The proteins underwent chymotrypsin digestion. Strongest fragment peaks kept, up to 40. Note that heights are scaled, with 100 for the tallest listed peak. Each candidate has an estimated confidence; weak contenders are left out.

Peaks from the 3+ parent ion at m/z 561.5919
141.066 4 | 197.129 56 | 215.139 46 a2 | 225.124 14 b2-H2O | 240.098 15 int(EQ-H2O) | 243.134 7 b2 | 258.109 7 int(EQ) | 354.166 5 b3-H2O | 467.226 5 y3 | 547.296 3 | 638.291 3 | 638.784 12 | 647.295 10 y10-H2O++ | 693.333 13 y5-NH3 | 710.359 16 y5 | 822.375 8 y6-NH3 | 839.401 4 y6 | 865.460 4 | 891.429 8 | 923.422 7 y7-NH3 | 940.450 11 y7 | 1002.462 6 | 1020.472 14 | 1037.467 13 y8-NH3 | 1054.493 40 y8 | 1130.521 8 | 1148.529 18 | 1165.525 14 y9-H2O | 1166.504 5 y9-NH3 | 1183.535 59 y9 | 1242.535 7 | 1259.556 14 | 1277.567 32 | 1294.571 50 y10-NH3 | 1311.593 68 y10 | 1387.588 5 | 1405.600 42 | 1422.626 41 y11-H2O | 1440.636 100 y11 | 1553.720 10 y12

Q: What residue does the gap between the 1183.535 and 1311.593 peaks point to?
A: Difference 128.058, in line with glutamine (Q) (residue mass 128.059).

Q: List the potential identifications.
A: ELEQENTESRREY [99%]

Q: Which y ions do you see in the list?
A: y3, y5, y6, y7, y8, y9, y10, y11 and y12.

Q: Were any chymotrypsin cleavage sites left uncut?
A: After L2; 1 in total.

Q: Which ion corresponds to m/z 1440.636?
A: m/z 1440.636 is labelled y11, which refers to the last 11 residues (EQENTESRREY), charge 1+.

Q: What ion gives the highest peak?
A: m/z 1440.636, ion y11, the last 11 residues (EQENTESRREY), charge 1+.